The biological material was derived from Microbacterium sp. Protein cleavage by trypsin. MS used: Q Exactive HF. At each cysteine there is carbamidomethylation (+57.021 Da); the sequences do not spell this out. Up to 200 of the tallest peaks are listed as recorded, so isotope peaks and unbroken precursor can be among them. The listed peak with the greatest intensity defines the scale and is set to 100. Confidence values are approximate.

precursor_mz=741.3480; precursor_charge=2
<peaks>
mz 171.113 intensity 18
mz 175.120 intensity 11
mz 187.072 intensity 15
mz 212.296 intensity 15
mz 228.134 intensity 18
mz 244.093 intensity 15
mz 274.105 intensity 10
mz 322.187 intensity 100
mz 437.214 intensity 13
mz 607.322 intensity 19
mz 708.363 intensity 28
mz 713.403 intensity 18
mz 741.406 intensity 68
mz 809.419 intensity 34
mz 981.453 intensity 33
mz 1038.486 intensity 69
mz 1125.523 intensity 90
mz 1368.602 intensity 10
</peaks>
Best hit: LGGESGGDTTGLDFR
Posterior probability: 99%
Runners-up: none close
Modifications: none; Calculated mass: 1480.6794 Da; Share of listed intensity explained: 83%; Bonds covered: 12 of 14; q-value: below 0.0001; Observed mass: 1480.681 Da
Matched peaks: 171.113 b2 | 175.120 y1 | 187.072 internal GE | 228.134 b3 | 244.093 internal GGE | 274.105 internal GES | 322.187 y2 | 437.214 y3 | 607.322 y5 | 708.363 y6 | 809.419 y7 | 981.453 y9 | 1038.486 y10 | 1125.523 y11 | 1368.602 y14